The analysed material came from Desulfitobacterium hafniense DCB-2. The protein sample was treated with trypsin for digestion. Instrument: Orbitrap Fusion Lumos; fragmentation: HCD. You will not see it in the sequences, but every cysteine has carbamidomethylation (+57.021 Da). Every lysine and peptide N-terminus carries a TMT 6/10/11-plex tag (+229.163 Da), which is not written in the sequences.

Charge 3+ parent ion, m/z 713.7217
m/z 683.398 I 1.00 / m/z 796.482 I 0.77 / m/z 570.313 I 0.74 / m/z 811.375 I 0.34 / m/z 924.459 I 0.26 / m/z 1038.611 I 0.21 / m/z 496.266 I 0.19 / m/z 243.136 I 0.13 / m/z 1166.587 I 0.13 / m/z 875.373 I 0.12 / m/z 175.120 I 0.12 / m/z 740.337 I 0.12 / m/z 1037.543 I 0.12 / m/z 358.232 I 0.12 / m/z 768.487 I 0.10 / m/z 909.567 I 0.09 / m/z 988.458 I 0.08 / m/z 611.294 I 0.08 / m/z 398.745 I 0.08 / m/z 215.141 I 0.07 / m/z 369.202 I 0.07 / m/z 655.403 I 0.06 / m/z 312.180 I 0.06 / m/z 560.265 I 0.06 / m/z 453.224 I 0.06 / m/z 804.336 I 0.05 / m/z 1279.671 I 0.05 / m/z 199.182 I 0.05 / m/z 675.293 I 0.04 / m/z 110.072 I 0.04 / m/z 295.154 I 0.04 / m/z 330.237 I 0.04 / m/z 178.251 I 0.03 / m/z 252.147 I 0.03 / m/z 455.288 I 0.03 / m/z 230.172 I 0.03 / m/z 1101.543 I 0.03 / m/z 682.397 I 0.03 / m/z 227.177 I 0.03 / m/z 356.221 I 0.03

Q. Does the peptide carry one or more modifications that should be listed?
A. Yep: oxidation on M15.

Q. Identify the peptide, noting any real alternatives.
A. GAPDLIIEILAEDTM[+15.9949]HR
Probability: 0.99

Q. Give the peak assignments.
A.
  175.120 y1
  312.180 y2
  560.265 y4
  675.293 y5
  804.336 y6
  875.373 y7
  988.458 y8
  1101.543 y9
  358.232 b2
  455.288 b3
  570.313 b4
  683.398 b5
  796.482 b6
  909.567 b7
  1038.611 b8
  295.154 y2-17
  496.266 y4-64
  611.294 y5-64
  740.337 y6-64
  811.375 y7-64
  924.459 y8-64
  1037.543 y9-64
  1166.587 y10-64
  1279.671 y11-64
  330.237 a2
  655.403 a5
  768.487 a6
  199.182 int LI-28
  215.141 int IE-28
  227.177 int LI
  243.136 int IE
  356.221 int IIE
  110.072 H immonium
  230.172 whole tag

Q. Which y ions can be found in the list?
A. y1, y2, y4, y5, y6, y7, y8 and y9.

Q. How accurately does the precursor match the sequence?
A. Calc. m/z 713.7154, error +8.8 ppm.

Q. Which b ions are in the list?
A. b2, b3, b4, b5, b6, b7 and b8.